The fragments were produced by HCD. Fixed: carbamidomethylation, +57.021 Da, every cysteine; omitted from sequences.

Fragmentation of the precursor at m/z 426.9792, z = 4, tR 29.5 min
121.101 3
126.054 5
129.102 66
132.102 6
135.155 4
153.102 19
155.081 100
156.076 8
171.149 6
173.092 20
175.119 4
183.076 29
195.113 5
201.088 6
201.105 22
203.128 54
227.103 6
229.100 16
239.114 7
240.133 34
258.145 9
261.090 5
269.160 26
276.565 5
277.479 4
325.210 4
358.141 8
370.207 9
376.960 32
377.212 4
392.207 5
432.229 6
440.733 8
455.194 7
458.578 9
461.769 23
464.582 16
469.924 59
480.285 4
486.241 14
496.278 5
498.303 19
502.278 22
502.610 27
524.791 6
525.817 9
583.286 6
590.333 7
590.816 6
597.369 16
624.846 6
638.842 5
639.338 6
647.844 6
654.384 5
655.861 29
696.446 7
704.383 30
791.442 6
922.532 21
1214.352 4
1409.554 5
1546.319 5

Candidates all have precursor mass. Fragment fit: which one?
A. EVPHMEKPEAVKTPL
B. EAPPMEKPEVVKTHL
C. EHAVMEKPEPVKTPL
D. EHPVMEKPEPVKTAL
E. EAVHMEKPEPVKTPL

(B)
Ion matches (b and y): 1 for A, 15 for B, 1 for C, 1 for D and 3 for E.

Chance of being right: 99%
Fragment matches:
132.102	y1
173.092	a2
183.076	b2-H2O
201.088	b2
269.160	y2
358.141	int(PME)
370.207	y3
376.960	y13++++
377.212	y13++++ isotope
455.194	int(PPME)
461.769	y8++
469.924	y12+++
480.285	y4-H2O
498.303	y4
502.278	y13+++
502.610	y13+++ isotope
525.817	y9++
583.286	int(PPMEK)
590.333	y10++
597.369	y5
654.384	int(PEVVKT)
655.861	y11++
696.446	y6
704.383	y12++
922.532	y8